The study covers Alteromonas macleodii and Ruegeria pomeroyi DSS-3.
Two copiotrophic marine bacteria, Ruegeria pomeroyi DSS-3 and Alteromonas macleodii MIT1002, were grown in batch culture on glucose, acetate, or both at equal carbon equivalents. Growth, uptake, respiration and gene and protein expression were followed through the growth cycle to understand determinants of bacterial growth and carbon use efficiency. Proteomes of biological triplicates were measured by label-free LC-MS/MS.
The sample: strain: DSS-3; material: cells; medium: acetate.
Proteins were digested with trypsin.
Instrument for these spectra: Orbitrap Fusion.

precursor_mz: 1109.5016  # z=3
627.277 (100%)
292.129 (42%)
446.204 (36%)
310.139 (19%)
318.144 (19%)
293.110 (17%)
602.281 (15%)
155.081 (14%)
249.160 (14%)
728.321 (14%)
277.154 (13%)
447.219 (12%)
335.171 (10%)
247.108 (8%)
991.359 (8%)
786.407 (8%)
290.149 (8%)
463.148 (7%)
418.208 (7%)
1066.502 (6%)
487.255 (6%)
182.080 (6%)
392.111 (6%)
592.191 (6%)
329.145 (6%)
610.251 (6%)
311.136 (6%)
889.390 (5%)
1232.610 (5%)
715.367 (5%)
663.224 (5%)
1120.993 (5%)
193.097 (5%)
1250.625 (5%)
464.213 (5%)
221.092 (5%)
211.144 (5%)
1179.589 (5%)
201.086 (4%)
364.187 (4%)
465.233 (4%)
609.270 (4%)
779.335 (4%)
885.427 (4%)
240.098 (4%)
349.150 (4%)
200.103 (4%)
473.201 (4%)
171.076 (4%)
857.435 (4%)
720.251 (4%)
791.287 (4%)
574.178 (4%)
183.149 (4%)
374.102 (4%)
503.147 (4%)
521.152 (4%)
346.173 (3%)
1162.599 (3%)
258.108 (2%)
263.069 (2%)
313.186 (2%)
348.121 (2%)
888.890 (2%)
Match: YLSTPLFEDIAAEM[+15.9949]DEAEQALSASTPGYQY (confidence 90%)
PTMs: oxidation on M14 | Molecular formula: C147H216N32O54S | Bond coverage: 11 of 29 | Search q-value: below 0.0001 | Order taken from the database: Y1-L2, P5-D9, A12-S24, P26-G27
Identified fragments: 155.081 -> int. PG | 182.080 -> y(1) | 183.149 -> int. PL-28 | 193.097 -> int. GY-28 | 200.103 -> int. QA | 201.086 -> int. AE | 211.144 -> int. PL | 221.092 -> int. GY | 240.098 -> int. EQ-18 | 249.160 -> a(2) | 258.108 -> int. EQ | 263.069 -> int. M[+15.9949]D | 277.154 -> b(2) | 292.129 -> y(2)-18 | 293.110 -> y(2)-17 | 310.139 -> y(2) | 311.136 -> int. AEQ-18 | 313.186 -> int. QAL | 318.144 -> int. PGY | 329.145 -> int. AEQ | 346.173 -> b(3)-18 | 348.121 -> int. AEM[+15.9949] | 349.150 -> int. GYQ | 364.187 -> b(3) | 374.102 -> int. EM[+15.9949]D-18 | 392.111 -> int. EM[+15.9949]D | 446.204 -> int. PGYQ | 447.219 -> b(4)-18 | 463.148 -> int. AEM[+15.9949]D | 465.233 -> b(4) | 473.201 -> y(3) | 487.255 -> int. PLFE | 521.152 -> int. EM[+15.9949]DE | 602.281 -> int. PLFED | 610.251 -> y(5)-17 | 627.277 -> y(5) | 715.367 -> int. PLFEDI | 728.321 -> y(6) | 1066.502 -> b(9) | 1179.589 -> b(10) | 1232.610 -> b(11)-18 | 1250.625 -> b(11)